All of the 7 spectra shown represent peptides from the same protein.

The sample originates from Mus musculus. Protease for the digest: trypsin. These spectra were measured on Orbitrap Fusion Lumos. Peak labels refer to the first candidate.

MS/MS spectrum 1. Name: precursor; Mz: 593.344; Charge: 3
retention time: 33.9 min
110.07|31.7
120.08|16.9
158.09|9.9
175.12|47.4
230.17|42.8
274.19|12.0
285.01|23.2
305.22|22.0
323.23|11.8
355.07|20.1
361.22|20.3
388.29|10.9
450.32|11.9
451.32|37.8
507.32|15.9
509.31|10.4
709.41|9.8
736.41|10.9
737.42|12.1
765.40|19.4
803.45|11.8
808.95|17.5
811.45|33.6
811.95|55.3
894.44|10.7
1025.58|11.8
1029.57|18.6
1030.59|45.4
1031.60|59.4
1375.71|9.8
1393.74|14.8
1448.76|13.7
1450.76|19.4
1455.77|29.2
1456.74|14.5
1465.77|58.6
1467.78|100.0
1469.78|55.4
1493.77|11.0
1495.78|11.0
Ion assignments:
175.12 → y1+ +R
361.22 → y3+ +VS
765.40 → y6+ +FQE
894.44 → y7+ +E
507.32 → b3++ +(+304.21)-FK(+304.21)E
709.41 → b6++ +FQE
158.09 → y1-NH3+
120.08 → imm. F
305.22 → tag ion
Proposed peptide: (+304.21)-FK(+304.21)EFQEVSR (99%)

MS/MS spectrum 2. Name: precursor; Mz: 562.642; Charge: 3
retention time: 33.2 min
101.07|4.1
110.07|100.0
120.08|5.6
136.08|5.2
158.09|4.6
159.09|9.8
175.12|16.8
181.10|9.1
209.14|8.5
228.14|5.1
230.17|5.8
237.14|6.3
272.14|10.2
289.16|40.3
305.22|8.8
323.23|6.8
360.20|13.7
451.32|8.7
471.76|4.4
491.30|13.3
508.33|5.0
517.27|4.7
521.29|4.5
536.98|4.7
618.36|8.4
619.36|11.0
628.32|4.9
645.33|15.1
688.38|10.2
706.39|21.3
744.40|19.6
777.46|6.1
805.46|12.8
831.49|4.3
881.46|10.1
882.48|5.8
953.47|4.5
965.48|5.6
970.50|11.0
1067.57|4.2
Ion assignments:
175.12 → y1+ +R
289.16 → y2+ +N
517.27 → y4+ +ID
645.33 → y5+ +Q
744.40 → y6+ +V
881.46 → y7+ +H
1067.57 → y9+ +SV
491.30 → b1+ +(+304.21)-W
619.36 → b2+ +Q
706.39 → b3+ +S
805.46 → b4+ +V
471.76 → b5++ +H
521.29 → b6++ +V
158.09 → y1-NH3+
272.14 → y2-NH3+
688.38 → b3-H2O+
777.46 → a4+
209.14 → internal VH-CO
228.14 → internal VQ
237.14 → internal VH
101.07 → imm. Q
110.07 → imm. H
159.09 → imm. W
305.22 → tag ion
Proposed peptide: (+304.21)-WQSVHVQIDNR (99%)

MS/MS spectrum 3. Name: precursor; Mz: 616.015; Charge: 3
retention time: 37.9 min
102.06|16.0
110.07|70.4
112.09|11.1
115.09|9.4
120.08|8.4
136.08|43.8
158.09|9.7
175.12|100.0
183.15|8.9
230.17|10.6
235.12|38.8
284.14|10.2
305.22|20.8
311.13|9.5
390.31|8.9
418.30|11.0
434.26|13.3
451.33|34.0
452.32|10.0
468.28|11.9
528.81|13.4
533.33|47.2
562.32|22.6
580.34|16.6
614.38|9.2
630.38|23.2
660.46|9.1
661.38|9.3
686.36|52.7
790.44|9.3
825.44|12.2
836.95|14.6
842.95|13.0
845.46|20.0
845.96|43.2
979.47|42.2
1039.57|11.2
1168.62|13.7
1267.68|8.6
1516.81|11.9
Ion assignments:
175.12 → y1+ +R
686.36 → y5+
528.81 → y8++ +TLR
434.26 → b1+ +(+304.21)-E
562.32 → b2+ +Q
661.38 → b3+ +V
790.44 → b4+ +E
158.09 → y1-NH3+
825.44 → y6-NH3+
1039.57 → y8-NH3+
1168.62 → y9-NH3+
1267.68 → y10-NH3+
102.06 → imm. E
112.09 → imm. R-NH3
305.22 → tag ion
Proposed peptide: (+304.21)-EQVETLRPWIDR (99%)

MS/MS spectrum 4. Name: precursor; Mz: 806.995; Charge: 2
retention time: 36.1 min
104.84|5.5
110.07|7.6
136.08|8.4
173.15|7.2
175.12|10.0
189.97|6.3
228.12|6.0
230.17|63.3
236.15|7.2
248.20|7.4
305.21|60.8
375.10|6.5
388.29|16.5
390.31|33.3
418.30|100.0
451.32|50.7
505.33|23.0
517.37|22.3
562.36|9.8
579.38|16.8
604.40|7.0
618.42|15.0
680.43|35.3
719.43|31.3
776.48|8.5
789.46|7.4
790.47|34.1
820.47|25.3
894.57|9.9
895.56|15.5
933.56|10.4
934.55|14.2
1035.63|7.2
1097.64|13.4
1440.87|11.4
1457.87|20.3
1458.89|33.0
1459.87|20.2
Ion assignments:
451.32 → y1+ +K(+304.21)
579.38 → y2+ +Q
680.43 → y3+ +T
894.57 → y5+ +TI
418.30 → b1+ +(+304.21)-L
517.37 → b2+ +V
604.40 → b3+ +S
719.43 → b4+ +D
820.47 → b5+ +T
933.56 → b6+ +I
562.36 → y2-NH3+
776.48 → y4-NH3+
390.31 → a1+
305.21 → tag ion
Proposed peptide: (+304.21)-LVSDTITQK(+304.21) (99%)

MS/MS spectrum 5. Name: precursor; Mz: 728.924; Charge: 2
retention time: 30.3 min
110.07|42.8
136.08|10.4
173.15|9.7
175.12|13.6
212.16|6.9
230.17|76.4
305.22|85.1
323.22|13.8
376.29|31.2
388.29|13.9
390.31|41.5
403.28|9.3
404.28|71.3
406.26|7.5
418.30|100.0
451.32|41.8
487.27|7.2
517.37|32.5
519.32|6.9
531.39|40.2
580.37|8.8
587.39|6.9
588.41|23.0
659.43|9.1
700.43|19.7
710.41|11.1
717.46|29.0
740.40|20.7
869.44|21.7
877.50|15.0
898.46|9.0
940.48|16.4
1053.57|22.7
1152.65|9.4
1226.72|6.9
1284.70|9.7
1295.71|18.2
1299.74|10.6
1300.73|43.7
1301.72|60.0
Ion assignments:
451.32 → y1+ +K(+304.21)
580.37 → y2+ +E
740.40 → y3+ +C(+57.02)
869.44 → y4+ +E
940.48 → y5+ +A
1053.57 → y6+ +L
404.28 → b1+ +(+304.21)-V
517.37 → b2+ +L
588.41 → b3+ +A
717.46 → b4+ +E
877.50 → b5+ +C(+57.02)
376.29 → a1+
305.22 → tag ion
Proposed peptide: (+304.21)-VLAEC(+57.02)EK(+304.21) (99%)

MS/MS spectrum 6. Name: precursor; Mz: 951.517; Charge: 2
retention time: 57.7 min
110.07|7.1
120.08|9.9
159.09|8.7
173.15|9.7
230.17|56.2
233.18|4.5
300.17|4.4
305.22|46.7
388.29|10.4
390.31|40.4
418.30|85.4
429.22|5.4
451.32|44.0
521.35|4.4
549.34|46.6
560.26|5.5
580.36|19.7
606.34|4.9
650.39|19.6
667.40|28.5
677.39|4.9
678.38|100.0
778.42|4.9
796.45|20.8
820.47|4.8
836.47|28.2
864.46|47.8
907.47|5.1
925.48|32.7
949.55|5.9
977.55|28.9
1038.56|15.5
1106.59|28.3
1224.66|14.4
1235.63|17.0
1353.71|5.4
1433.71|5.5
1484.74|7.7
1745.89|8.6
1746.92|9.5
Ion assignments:
451.32 → y1+ +K(+304.21)
580.36 → y2+ +E
667.40 → y3+ +S
796.45 → y4+ +E
925.48 → y5+ +E
1038.56 → y6+ +L
1224.66 → y7+ +W
1353.71 → y8+ +E
1484.74 → y9+ +M
418.30 → b1+ +(+304.21)-L
549.34 → b2+ +M
678.38 → b3+ +E
864.46 → b4+ +W
977.55 → b5+ +L
1106.59 → b6+ +E
1235.63 → b7+ +E
778.42 → y4-H2O+
907.47 → y5-H2O+
1433.71 → b9-H2O+
390.31 → a1+
521.35 → a2+
650.39 → a3+
836.47 → a4+
300.17 → internal WL
429.22 → internal EWL
560.26 → internal MEWL
159.09 → imm. W
305.22 → tag ion
Proposed peptide: (+304.21)-LMEWLEESEK(+304.21) (99%)

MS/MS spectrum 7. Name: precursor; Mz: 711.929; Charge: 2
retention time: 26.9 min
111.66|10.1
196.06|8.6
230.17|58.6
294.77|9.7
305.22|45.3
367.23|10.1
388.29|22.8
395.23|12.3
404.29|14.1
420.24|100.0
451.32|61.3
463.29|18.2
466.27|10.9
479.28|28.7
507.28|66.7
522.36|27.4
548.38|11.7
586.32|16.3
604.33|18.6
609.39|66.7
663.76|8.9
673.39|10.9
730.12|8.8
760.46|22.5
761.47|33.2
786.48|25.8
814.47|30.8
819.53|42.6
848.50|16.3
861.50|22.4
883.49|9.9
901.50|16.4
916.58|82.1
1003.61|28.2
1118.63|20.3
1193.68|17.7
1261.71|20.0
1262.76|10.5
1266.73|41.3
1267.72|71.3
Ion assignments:
451.32 → y1+ +K(+304.21)
522.36 → y2+ +A
609.39 → y3+ +S
819.53 → y5+ +PI
916.58 → y6+ +P
1003.61 → y7+ +S
420.24 → b1+ +(+304.21)-D
507.28 → b2+ +S
604.33 → b3+ +P
814.47 → b5+ +PI
901.50 → b6+ +S
586.32 → b3-H2O+
883.49 → b6-H2O+
479.28 → a2+
786.48 → a5+
395.23 → internal SPPI
466.27 → internal PPISA
305.22 → tag ion
Proposed peptide: (+304.21)-DSPPISAK(+304.21) (99%)

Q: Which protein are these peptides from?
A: Dystonin (Dst, Q91ZU6).